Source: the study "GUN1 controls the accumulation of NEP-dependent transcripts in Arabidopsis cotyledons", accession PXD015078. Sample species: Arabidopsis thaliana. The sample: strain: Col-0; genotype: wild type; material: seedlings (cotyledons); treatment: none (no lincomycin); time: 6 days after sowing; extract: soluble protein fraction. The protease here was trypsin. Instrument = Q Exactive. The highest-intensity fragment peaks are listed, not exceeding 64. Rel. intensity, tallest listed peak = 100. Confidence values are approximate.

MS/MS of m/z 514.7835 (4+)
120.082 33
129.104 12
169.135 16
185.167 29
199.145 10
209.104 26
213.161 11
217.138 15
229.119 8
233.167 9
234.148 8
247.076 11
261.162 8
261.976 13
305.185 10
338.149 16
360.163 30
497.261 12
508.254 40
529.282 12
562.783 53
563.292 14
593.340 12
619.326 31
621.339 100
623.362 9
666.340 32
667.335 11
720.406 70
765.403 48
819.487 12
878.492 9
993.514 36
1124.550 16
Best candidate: AHELGLVVLMDIVHSHASK
ID confidence: 99%
Runners-up: none found
Monoisotopic mass: 2055.0935 Da
Explained intensity: 84%
Backbone bonds with an ion: 14 of 18
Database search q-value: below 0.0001
Precursor neutral mass: 2055.105 Da
Order not shown by the fragments: A1-H2, L4-G5, S15-H16, S18-K19
Matched peaks:
129.104 y1-H2O+
185.167 internal LV-CO
199.145 internal VV
209.104 b2+
213.161 internal LV
229.119 internal DI
234.148 y2+
247.076 internal MD
305.185 y3+
338.149 b3+
360.163 internal LMD
497.261 y9++
508.254 b5+
529.282 y5+
562.783 y10++
593.340 a6+
619.326 y11++
621.339 b6+
666.340 y6+
720.406 b7+
765.403 y7+
819.487 b8+
878.492 y8+
993.514 y9+
1124.550 y10+